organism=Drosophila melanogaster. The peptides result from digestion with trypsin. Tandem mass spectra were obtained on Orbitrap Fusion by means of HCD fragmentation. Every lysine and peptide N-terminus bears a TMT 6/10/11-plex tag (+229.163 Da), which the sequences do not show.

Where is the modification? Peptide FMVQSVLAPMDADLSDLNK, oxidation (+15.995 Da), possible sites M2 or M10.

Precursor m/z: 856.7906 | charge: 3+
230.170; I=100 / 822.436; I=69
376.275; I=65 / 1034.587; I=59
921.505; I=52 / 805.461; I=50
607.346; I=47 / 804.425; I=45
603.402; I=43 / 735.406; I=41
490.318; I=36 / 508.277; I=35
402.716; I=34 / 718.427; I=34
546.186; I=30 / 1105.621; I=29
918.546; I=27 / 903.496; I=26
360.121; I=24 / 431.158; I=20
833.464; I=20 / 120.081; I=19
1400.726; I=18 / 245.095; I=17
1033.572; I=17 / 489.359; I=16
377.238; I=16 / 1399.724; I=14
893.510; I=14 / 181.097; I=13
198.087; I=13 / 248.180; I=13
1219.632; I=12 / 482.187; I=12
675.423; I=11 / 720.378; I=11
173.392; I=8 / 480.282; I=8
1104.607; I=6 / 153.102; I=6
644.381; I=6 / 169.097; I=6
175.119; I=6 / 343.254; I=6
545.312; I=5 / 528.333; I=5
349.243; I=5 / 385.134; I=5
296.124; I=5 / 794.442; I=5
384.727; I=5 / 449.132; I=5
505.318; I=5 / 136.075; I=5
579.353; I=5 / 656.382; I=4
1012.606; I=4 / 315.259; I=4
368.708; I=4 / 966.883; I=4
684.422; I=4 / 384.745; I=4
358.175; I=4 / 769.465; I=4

Site: M10. Peptide: FMVQSVLAPM(ox)DADLSDLNK. M10 accounts for b5 at 822.436, b6 at 921.505 and b7 at 1034.587, which M2 cannot do.

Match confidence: 99%
Peak identities:
- imm(F), 120.08
- int(AP), 169.10
- whole tag, 230.17
- int(PM(ox)), 245.10
- a1, 349.24
- int(PM(ox)D), 360.12
- y1, 376.28
- b1, 377.24
- int(APM(ox)D), 431.16
- int(M(ox)DAD), 449.13
- a2, 480.28
- y2, 490.32
- b2, 508.28
- int(PM(ox)DAD), 546.19
- a3, 579.35
- y3, 603.40
- b3, 607.35
- y4, 718.43
- b4, 735.41
- a5, 794.44
- b5-H2O, 804.43
- y5, 805.46
- b5, 822.44
- a6, 893.51
- b6-H2O, 903.50
- y6, 918.55
- b6, 921.51
- y7, 1033.57
- b7, 1034.59
- y8, 1104.61
- b8, 1105.62
- y9, 1219.63
- y11-CH4SO, 1399.72
- y11-CH4SO iso1, 1400.73